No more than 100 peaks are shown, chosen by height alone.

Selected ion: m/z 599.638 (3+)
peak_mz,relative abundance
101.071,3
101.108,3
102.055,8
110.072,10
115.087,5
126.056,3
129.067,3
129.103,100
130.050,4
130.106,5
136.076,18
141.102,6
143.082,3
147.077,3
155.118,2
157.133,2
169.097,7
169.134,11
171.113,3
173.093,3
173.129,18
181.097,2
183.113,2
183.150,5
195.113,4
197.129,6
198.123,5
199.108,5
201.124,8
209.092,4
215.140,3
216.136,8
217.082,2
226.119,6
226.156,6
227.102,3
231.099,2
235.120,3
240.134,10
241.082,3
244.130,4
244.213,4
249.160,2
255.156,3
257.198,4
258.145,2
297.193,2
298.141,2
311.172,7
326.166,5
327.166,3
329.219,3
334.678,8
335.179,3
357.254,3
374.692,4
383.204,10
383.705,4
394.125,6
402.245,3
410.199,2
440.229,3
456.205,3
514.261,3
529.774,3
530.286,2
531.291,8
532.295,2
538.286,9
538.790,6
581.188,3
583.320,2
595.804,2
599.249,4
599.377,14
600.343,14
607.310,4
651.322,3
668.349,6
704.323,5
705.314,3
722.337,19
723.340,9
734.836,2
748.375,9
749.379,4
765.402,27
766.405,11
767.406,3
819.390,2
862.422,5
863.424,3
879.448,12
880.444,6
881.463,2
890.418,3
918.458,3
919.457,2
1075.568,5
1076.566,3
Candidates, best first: {"KSIYDDPVNPHERIN": "almost certain, 99%"}
PTMs: none; Elemental formula: C78H121N23O26; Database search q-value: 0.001; Protein's organism: Diaphorina citri; Precursor neutral mass: 1795.892 Da; Order not fixed by the main ion series: K1-S2, Y4-D5, R13-N15
Peak labels:
| m/z | ion |
|---|---|
| 101.108 | a1 |
| 102.055 | immonium E |
| 110.072 | immonium H |
| 136.076 | immonium Y |
| 198.123 | b2-H2O |
| 199.108 | b2-NH3 |
| 216.136 | b2 |
| 311.172 | int. PVN |
| 326.166 | y5-NH3^2 |
| 329.219 | b3 |
| 334.678 | y5^2 |
| 335.179 | y5^2 M+1 |
| 374.692 | y6-NH3^2 |
| 383.204 | y6^2 |
| 383.705 | y6^2 M+1 |
| 394.125 | int. YDD |
| 402.245 | y3 |
| 410.199 | b7^2 |
| 440.229 | y7^2 |
| 514.261 | y4-NH3 |
| 529.774 | y9-NH3^2 |
| 531.291 | y4 |
| 532.295 | y4 M+1 |
| 538.286 | y9^2 |
| 538.790 | y9^2 M+1 |
| 595.804 | y10^2 |
| 607.310 | b5 |
| 651.322 | y5-NH3 |
| 668.349 | y5 |
| 704.323 | b6-H2O |
| 705.314 | b6-NH3 |
| 722.337 | b6 |
| 723.340 | b6 M+1 |
| 748.375 | y6-NH3 |
| 749.379 | y6-NH3 M+1 |
| 765.402 | y6 |
| 766.405 | y6 M+1 |
| 767.406 | y6 M+2 |
| 819.390 | b7 |
| 862.422 | y7-NH3 |
| 863.424 | y7-NH3 M+1 |
| 879.448 | y7 |
| 880.444 | y7 M+1 |
| 918.458 | b8 |
| 919.457 | b8 M+1 |
| 1075.568 | y9 |
| 1076.566 | y9 M+1 |

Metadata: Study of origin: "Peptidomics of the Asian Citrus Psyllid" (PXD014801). Origin (species): Diaphorina citri. The peptides were measured without protease digestion. The mass spectrometer was Orbitrap Fusion Lumos.